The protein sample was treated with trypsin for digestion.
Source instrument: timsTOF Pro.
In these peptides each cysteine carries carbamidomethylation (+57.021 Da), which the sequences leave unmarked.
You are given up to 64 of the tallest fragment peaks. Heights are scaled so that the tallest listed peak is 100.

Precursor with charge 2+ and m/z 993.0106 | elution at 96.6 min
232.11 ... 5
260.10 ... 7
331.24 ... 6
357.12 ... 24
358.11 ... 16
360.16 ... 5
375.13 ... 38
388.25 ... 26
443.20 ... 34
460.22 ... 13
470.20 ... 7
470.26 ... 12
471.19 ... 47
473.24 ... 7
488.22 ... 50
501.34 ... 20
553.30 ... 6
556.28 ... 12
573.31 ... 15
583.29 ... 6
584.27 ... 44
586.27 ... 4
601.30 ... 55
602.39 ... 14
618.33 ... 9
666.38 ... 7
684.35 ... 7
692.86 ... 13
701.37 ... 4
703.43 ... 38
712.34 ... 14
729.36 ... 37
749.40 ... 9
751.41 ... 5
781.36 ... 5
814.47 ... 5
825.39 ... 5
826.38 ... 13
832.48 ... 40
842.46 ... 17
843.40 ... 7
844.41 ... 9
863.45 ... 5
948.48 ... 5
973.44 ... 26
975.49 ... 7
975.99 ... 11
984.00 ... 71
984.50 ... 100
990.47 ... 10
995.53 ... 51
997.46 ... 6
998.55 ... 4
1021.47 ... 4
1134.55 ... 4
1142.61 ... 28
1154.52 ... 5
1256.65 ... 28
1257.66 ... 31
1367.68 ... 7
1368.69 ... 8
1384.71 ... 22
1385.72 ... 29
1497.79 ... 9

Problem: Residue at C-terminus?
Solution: Lysine, symbol K.

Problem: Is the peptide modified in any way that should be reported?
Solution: No, nothing to report.

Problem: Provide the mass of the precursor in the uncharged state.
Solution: 1984.007 Da; that is (m/z − 1.00728) times 2.

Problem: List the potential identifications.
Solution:
1) QMDLLQNFYETTLGALK, probability 99%

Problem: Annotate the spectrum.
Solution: 232.11 (a2); 260.10 (b2); 331.24 (y3); 357.12 (b3-H2O); 358.11 (b3-NH3); 360.16 (internal MDL); 375.13 (b3); 388.25 (y4); 460.22 (a4); 470.20 (b4-H2O); 470.26 (internal DLLQ); 471.19 (b4-NH3); 473.24 (internal MDLL); 488.22 (b4); 501.34 (y5); 573.31 (a5); 583.29 (b5-H2O); 584.27 (b5-NH3); 601.30 (b5); 602.39 (y6); 684.35 (y12-NH3^2); 692.86 (y12^2); 701.37 (a6); 703.43 (y7); 712.34 (b6-NH3); 729.36 (b6); 749.40 (y13^2); 814.47 (y8-H2O); 825.39 (b7-H2O); 826.38 (b7-NH3); 832.48 (y8); 843.40 (b7); 863.45 (y15^2); 973.44 (b8-NH3); 984.00 (parent-H2O^2); 984.50 (parent-NH3^2); 990.47 (b8); 995.53 (y9); 1142.61 (y10); 1256.65 (y11); 1257.66 (y11 isotope); 1367.68 (y12-NH3); 1368.69 (y12-NH3 isotope); 1384.71 (y12); 1385.72 (y12 isotope); 1497.79 (y13)

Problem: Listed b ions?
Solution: b2, b3, b4, b5, b6, b7 and b8.

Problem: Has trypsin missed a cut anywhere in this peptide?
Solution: No, none.

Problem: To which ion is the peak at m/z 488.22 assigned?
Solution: The peak at m/z 488.22 is the ion b4, which here means the first 4 residues (QMDL), charge 1+.